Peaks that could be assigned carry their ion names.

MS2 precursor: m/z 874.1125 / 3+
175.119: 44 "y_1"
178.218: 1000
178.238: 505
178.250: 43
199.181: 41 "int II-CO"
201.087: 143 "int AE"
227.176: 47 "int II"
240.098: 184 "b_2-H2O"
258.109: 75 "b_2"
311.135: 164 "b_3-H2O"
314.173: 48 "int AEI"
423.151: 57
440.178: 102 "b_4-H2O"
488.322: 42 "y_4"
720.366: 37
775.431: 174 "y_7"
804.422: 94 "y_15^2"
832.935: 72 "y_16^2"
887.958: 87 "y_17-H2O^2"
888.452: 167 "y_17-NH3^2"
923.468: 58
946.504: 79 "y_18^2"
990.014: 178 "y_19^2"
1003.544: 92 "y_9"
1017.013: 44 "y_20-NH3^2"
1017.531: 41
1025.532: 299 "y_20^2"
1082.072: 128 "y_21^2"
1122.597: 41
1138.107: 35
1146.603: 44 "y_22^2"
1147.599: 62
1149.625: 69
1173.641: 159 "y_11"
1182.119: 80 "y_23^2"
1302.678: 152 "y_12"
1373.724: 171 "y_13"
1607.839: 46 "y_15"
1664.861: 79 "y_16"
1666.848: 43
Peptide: EQAEIASVQGPHAEGIIDASEVLTR [very high, 99%]
PTMs: none | Formula: C111H182N32O41 | Theoretical neutral mass: 2619.3140 Da | Share of listed intensity explained: 60% | Cleavages seen: 15 of 24

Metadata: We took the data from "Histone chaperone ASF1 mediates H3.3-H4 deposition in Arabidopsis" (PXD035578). Sample: Arabidopsis thaliana. Recorded for this sample: strain: Col-0; method: IP-MS, 140 min gradient, Orbitrap. The proteins were cleaved with trypsin. Fragmentation by HCD.